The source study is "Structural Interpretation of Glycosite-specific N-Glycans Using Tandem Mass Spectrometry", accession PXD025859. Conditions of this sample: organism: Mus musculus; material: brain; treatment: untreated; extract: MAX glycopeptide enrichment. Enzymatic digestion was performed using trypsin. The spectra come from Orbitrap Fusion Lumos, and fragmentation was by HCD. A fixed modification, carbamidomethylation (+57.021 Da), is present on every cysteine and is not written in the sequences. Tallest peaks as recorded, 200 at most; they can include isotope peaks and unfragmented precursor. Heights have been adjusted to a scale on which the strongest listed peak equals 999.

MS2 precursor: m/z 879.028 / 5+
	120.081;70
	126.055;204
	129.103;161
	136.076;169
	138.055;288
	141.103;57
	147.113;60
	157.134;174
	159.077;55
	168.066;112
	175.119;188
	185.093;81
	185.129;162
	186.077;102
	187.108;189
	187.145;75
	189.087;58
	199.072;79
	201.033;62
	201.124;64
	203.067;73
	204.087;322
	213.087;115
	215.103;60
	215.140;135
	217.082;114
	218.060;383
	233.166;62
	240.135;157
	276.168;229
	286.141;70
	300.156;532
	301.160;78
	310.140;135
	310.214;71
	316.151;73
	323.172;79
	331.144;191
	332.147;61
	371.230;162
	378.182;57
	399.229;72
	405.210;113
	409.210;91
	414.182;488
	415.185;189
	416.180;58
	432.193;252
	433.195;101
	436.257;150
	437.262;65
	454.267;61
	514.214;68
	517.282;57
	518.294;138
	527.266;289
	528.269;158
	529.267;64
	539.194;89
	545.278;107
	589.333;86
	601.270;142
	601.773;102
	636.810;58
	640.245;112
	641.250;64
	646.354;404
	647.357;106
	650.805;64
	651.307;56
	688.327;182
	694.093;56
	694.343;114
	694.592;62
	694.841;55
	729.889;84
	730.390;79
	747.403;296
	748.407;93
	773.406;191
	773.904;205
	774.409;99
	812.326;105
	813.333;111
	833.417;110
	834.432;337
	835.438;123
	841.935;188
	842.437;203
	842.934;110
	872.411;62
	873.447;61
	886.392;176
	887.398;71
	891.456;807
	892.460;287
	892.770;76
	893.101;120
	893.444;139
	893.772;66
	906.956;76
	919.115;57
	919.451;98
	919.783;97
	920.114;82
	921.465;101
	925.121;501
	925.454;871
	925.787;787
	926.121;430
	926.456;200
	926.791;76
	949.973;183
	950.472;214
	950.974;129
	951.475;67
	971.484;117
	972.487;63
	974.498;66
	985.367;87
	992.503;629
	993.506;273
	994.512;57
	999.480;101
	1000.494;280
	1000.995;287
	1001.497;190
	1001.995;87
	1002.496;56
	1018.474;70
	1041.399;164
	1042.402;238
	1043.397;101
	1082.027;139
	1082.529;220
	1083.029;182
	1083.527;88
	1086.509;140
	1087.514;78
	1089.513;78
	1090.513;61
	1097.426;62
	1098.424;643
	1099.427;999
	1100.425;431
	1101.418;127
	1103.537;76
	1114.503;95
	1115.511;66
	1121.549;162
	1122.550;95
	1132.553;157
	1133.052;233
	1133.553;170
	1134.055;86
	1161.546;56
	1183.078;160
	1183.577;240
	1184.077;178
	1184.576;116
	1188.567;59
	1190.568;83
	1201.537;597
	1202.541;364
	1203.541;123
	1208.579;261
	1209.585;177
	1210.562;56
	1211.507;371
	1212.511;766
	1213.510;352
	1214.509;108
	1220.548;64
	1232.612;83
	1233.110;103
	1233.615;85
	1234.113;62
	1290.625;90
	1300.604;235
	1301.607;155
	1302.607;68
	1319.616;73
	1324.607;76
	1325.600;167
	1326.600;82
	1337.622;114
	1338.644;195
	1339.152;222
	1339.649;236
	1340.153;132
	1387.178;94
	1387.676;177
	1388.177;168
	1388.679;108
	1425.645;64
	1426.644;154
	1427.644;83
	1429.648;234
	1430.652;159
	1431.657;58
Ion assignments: 175.119 y1 +R, 833.417 y8, 729.889 y13++, 773.406 y14++ +S, 841.935 y15++ +H, 949.973 y17++ +SE, 1000.494 y18++ +T, 1082.027 y19++ +Y, 1132.553 y20++ +T, 1183.078 y21++ +T, 1232.612 y22++ +V, 1338.644 y24++ +PD, 892.770 y24+++, 1387.178 y25++ +P, 925.121 y25+++, 185.129 b2 +LA, 300.156 b3 +D, 399.229 b4 +V, 157.134 a2, 371.230 a4, 286.141 int ADV, 310.140 int PPD, 316.151 int DVT, 331.144 int MAQ, 409.210 int PPDV, 432.193 int MAQT, 136.076 immonium Y, 301.160 b3 isotope, 332.147 int MAQ isotope, 433.195 int MAQT isotope, 730.390 y13++ isotope, 773.904 y14++ isotope, 774.409 y14++ 2nd isotope, 842.437 y15++ isotope, 842.934 y15++ 2nd isotope, 893.101 y24+++ isotope, 925.454 y25+++ isotope, 925.787 y25+++ 2nd isotope, 926.121 y25+++ 3rd isotope, 950.472 y17++ isotope, 950.974 y17++ 2nd isotope, 951.475 y17++ 3rd isotope, 1000.995 y18++ isotope, 1001.497 y18++ 2nd isotope, 1001.995 y18++ 3rd isotope, 1082.529 y19++ isotope, 1083.029 y19++ 2nd isotope, 1083.527 y19++ 3rd isotope, 1133.052 y20++ isotope, 1133.553 y20++ 2nd isotope, 1134.055 y20++ 3rd isotope, 1183.577 y21++ isotope, 1184.077 y21++ 2nd isotope, 1184.576 y21++ 3rd isotope, 1233.110 y22++ isotope, 1233.615 y22++ 2nd isotope, 1234.113 y22++ 3rd isotope, 1339.152 y24++ isotope, 1339.649 y24++ 2nd isotope, 1340.153 y24++ 3rd isotope, 1387.676 y25++ isotope, 1388.177 y25++ 2nd isotope, 1388.679 y25++ 3rd isotope
Assignment: LADVMAQTHIENHSAPPDVTTYTSEHSIQVERPQGSTTSR, 0.90
PTMs: none; Formula: C184H292N56O67S; Bond coverage: 16 of 39; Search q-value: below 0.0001; Order not fixed by the main ion series: L1-A2, M5-A15, P17-D18, S24-E25, I28-R32, P33-S39